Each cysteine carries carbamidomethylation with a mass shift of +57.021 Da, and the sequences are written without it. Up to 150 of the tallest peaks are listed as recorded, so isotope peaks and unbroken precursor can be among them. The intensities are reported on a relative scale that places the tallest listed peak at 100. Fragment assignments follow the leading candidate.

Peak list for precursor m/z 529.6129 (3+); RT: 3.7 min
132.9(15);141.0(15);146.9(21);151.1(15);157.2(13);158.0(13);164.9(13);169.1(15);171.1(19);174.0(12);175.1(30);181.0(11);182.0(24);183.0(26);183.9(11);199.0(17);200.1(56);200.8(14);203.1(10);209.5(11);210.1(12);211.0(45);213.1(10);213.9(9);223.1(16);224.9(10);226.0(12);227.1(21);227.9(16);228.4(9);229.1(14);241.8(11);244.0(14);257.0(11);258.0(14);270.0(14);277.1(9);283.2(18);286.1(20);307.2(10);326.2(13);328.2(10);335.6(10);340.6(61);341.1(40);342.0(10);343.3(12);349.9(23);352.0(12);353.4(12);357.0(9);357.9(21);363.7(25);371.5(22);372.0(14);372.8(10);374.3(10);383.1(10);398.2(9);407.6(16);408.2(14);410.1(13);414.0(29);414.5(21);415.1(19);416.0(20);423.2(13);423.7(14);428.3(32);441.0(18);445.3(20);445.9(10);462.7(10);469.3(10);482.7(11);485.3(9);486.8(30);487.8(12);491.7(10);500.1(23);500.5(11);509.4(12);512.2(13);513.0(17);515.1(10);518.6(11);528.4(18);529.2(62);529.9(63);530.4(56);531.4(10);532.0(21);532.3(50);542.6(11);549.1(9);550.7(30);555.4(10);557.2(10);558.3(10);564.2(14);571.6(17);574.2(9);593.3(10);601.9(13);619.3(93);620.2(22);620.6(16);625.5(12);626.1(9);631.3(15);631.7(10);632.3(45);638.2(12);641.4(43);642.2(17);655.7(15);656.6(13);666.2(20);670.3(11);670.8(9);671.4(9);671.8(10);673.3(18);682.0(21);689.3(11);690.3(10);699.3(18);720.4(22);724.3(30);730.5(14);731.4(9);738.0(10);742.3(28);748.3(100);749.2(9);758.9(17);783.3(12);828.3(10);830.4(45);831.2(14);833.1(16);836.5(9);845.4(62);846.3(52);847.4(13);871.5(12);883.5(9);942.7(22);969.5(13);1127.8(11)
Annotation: {"175.1": "y1", "374.3": "y3", "445.3": "y4", "532.3": "y5", "619.3": "y6", "748.3": "y7", "845.4": "y8", "632.3": "y12^2", "641.4": "b6", "742.3": "b7", "307.2": "b3-H2O", "200.1": "a2", "620.2": "y6 isotope", "642.2": "b6 isotope", "749.2": "y7 isotope"}
Candidates:
  ARPSTKTPESSAAQR: high, 99%
Elemental formula: C64H111N23O24; Calculated mass: 1585.8172 Da; Precursor mass error: -0.2 ppm; Explained intensity: 21%; Bond coverage: 9 of 14; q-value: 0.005; From protein: Isoform 3 of Ligand-dependent corepressor (LCOR, Q96JN0-3); Residues: 1522-1536; Measured neutral mass: 1585.817 Da; Order not shown by the fragments: A1-P3, S4-K6, A13-Q14

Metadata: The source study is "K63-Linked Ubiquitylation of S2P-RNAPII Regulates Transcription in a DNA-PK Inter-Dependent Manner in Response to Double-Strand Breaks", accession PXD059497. The sample was taken from Homo sapiens. Sample conditions: strain: U2OS; material: cell lysate immunoprecipitate; treatment: neocarzinostatin; time: 2 h; antibody: control IgG; extract: immunoprecipitation, on-bead digestion. Protease for the digest: trypsin. Setup: Orbitrap Fusion Lumos, HCD. MS2 resolution: low (0.5 m/z tolerance).